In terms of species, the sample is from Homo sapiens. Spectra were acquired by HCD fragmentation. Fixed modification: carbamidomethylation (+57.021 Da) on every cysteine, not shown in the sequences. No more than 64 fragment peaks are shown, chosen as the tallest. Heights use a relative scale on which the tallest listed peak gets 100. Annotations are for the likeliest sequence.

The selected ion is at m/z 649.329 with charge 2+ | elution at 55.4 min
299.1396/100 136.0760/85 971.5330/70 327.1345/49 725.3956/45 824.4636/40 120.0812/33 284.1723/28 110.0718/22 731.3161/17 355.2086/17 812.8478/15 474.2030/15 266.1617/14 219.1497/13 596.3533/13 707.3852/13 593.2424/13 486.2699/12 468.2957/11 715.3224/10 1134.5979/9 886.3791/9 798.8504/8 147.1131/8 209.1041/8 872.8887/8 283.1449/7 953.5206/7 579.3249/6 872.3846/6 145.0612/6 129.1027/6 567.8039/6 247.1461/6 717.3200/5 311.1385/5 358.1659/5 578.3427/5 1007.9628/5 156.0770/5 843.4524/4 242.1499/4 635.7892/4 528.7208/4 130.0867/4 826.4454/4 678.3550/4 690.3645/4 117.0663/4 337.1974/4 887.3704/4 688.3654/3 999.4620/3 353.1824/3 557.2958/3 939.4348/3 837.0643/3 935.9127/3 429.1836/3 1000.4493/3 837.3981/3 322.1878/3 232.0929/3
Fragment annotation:
147.1131,y1
284.1723,y2
355.2086,y3
468.2957,y4
596.3533,y5
725.3956,y6
824.4636,y7
971.5330,y8
486.2699,y8++
1134.5979,y9
567.8039,y9++
327.1345,b2
474.2030,b3
129.1027,y1-H2O
130.0867,y1-NH3
266.1617,y2-H2O
337.1974,y3-H2O
579.3249,y5-NH3
707.3852,y6-H2O
953.5206,y8-H2O
299.1396,a2
209.1041,internal AH
219.1497,internal FV-CO
242.1499,internal QL
247.1461,internal FV
283.1449,internal YF-CO
311.1385,internal YF
322.1878,internal LAH
110.0718,immonium H
120.0812,immonium F
136.0760,immonium Y
What it could be:
- YYFVEQLAHK: 99%
Mods: none | Matched intensity: 78% | Species: Homo sapiens | Measured neutral mass: 1296.643 Da | Residues the ladder does not order: none